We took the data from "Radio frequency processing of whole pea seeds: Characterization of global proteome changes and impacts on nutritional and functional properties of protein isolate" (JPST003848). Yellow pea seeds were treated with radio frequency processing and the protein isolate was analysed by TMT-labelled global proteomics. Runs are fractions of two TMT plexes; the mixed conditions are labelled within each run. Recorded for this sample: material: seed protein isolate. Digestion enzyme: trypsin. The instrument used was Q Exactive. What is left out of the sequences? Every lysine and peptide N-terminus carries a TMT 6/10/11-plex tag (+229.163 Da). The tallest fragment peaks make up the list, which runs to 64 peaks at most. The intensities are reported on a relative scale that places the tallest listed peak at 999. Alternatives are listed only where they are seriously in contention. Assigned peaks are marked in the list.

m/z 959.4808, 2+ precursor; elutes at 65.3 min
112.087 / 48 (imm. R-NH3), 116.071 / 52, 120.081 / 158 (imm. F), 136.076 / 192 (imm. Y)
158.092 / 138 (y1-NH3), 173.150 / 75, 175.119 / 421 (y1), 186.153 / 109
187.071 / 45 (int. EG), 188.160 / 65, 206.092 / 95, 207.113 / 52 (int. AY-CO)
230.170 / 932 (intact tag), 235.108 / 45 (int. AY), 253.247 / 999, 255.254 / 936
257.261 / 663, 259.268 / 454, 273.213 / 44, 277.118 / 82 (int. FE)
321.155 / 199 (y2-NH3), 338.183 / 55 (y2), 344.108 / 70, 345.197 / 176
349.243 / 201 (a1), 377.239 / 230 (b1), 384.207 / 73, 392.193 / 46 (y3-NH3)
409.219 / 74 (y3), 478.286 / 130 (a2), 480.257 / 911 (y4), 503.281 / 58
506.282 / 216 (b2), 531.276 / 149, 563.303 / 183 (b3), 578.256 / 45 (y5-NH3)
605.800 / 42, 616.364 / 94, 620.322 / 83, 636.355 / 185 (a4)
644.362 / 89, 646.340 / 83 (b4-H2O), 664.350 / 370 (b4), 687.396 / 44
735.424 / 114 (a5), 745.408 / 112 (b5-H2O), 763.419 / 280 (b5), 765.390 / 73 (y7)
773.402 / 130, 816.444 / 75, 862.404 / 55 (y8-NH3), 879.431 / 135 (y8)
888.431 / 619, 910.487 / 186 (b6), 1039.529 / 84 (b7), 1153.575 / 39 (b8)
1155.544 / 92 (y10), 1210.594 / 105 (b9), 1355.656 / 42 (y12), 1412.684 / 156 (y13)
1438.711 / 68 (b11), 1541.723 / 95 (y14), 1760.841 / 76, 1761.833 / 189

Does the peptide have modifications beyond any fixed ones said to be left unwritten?
No, there is none to report.

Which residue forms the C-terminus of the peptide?
The residue is arginine (R).

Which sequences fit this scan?
  FEGTVFENGIDAAYR	99%